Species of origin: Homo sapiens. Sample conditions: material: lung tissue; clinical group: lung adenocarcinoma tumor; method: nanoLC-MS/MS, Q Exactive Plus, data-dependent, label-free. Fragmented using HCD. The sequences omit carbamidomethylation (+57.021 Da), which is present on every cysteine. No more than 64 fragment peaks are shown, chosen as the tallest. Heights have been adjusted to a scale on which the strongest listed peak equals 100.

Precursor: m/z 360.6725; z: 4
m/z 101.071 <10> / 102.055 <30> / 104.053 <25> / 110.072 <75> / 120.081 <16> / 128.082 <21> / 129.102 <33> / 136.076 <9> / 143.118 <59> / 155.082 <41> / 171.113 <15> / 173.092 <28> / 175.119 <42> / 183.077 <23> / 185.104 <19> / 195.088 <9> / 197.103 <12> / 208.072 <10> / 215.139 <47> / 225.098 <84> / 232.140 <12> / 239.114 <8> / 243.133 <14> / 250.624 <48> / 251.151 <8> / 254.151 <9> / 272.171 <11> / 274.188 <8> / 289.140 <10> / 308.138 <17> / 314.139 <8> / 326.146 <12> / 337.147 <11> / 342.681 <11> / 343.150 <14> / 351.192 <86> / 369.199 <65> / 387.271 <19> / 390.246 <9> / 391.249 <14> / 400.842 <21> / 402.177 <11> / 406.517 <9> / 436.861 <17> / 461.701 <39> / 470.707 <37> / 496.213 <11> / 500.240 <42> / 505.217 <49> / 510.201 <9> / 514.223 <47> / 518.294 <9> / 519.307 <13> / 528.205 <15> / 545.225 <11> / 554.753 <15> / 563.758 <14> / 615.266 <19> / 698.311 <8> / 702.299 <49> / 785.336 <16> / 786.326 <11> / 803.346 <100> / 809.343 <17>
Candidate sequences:
* LEAVSHTSDMHRG - 99%
Modifications: none | Molecular formula: C58H94N20O21S | Precursor mass error: -1.0 ppm | Cleavages seen: 10 of 12 | Protein match: Adenylyl cyclase-associated protein 1 (CAP1, Q01518)
Peak identities: y2 = 232.140, y3 = 369.199, y3++ = 185.104, y4 = 500.240, y4++ = 250.624, y5 = 615.266, y5++ = 308.138, y6 = 702.299, y7 = 803.346, y7++ = 402.177, y8++ = 470.707, y8+++ = 314.139, y9++ = 514.223, y9+++ = 343.150, y10++ = 563.758, b2 = 243.133, y3-H2O = 351.192, y7-H2O = 785.336, y7-NH3 = 786.326, y8-H2O++ = 461.701, y9-H2O++ = 505.217, y10-H2O++ = 554.753, a2 = 215.139, internal AV-CO = 143.118, internal AV = 171.113, internal SH-CO = 197.103, internal SH = 225.098, internal HT = 239.114, internal SHT = 326.146, imm. E = 102.055, imm. M = 104.053, imm. H = 110.072